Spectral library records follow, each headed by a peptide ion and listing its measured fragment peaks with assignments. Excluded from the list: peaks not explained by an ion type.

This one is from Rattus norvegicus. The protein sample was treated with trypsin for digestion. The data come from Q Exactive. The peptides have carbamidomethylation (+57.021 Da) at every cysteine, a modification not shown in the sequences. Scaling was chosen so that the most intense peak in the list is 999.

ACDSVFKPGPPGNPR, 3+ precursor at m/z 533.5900
120.081	125 = imm(F)
133.043	64 = imm(C(cam))
175.118	69 = y1
204.080	120 = a2
232.076	120 = b2
272.171	42 = y2
284.125	180 = DSV-18 internal
302.135	105 = DSV internal
319.176	60 = y6(2+)
396.216	55 = y8(2+)
540.289	152 = y5
637.336	85 = y6
694.370	106 = y7
791.406	999 = y8
919.520	61 = y9
Posterior probability: 99%

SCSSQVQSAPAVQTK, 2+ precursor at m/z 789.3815
129.102	150 = y1-18
147.113	102 = y1
169.098	71 = AP internal
216.097	145 = SQ internal
220.074	105 = a2
248.068	523 = b2
248.161	158 = y2
268.165	100 = PAV internal
285.118	94 = SSQ-18 internal
303.129	115 = SSQ internal
315.168	87 = SQV internal
335.101	210 = b3
358.205	199 = y3-18
359.192	234 = y3-17
376.217	278 = y3
402.200	81 = SSQV internal
404.125	143 = b4-18
475.290	165 = y4
532.184	129 = b5-18
550.193	156 = b5
631.244	66 = b6-18
643.377	999 = y6
649.264	109 = b6
714.407	252 = y7
801.447	442 = y8
911.501	89 = y9-18
912.492	362 = y9-17
929.514	379 = y9
1028.576	287 = y10
1330.707	95 = y13
Posterior probability: 99%

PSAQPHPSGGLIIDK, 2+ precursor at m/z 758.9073
129.102	691 = y1-18
147.112	538 = y1
185.091	430 = b2
262.140	841 = y2
375.224	486 = y3
384.187	702 = b4
618.296	537 = b6
899.517	999 = y9
1029.492	308 = b11
1133.645	710 = y11
Posterior probability: 99%